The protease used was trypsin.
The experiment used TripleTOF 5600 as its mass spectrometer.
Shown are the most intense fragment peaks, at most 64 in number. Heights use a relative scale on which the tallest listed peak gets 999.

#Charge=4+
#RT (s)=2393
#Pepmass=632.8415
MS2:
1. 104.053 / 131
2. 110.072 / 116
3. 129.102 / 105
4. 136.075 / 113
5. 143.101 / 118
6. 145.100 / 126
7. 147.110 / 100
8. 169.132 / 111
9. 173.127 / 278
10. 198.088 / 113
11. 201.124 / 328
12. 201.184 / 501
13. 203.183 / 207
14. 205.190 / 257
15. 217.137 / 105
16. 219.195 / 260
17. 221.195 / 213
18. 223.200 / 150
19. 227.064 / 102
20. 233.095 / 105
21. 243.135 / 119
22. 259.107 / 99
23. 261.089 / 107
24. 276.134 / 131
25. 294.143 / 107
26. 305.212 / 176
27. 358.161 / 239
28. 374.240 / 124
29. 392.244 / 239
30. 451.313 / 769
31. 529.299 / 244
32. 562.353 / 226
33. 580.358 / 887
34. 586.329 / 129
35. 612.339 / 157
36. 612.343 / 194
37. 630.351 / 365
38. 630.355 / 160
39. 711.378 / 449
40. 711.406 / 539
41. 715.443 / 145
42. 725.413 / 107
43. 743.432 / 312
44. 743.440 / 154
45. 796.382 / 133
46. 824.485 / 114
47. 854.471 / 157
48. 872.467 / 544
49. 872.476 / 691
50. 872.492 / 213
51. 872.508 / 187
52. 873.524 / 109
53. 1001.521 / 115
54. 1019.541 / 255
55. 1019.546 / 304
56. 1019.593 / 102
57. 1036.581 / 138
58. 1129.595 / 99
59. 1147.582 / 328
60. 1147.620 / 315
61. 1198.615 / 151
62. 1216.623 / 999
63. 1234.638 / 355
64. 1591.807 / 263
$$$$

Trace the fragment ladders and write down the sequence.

A neutral mass of 2527.337 Da follows from the precursor at m/z 632.8415 with charge 4+.

y ladder, read from the C-terminal end, beginning with water plus a proton (19.018):
y1 451.313: +432.295 = K(+304.21)
y2 580.358: +129.045 = E
y3 711.406: +131.048 = M
y4 824.485: +113.079 = L/I
Gap between the last y ion and the whole peptide (MH+): 1703.86 = a gap, not read here

b ladder, starting at 1.007 for a proton, read from the N-terminus:
b1 392.244: +391.237 = S with the terminal +304.21
b2 529.299: +137.055 = H
b3 630.351: +101.052 = T
b4 743.432: +113.081 = L/I
b5 872.476: +129.044 = E
b6 1019.546: +147.070 = F
b7 1147.620: +128.074 = Q
b8 1234.638: +87.018 = S
b? 1591.807: +357.169 = a gap, not read here

From b 1591.807, y 824.485 and the neutral mass: 113.06 = L/I

Putting the steps together: (itraq8)-SHTLEFQS<gap 357.169>LLMEK(itraq8). This is not a full sequence. Any L could be I.

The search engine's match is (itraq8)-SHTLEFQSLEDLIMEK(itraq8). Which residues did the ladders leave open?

357.169 Da is LED, whose residues add up to 357.154.
The whole peptide comes to 2527.345 Da, against 2527.337 measured.

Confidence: almost certain, 99%
Assigned peaks: immonium M 104.053, immonium H 110.072, internal-SL-28 173.127, internal-SL 201.124, internal-ME-28 233.095, internal-LE 243.135, internal-ME 261.089, internal-FQ 276.134, whole tag 305.212, internal-LED 358.161, b1 392.244, y1 451.313, b2 529.299, y2-18 562.353, y2 580.358, b3-18 612.339, b3 630.351, y3 711.406, a4 715.443, b4-18 725.413, b4 743.432, y4 824.485, b5-18 854.471, b5 872.476, b6-18 1001.521, b6 1019.546, b7-18 1129.595, b7 1147.620, b8-18 1216.623, b8 1234.638, b11 1591.807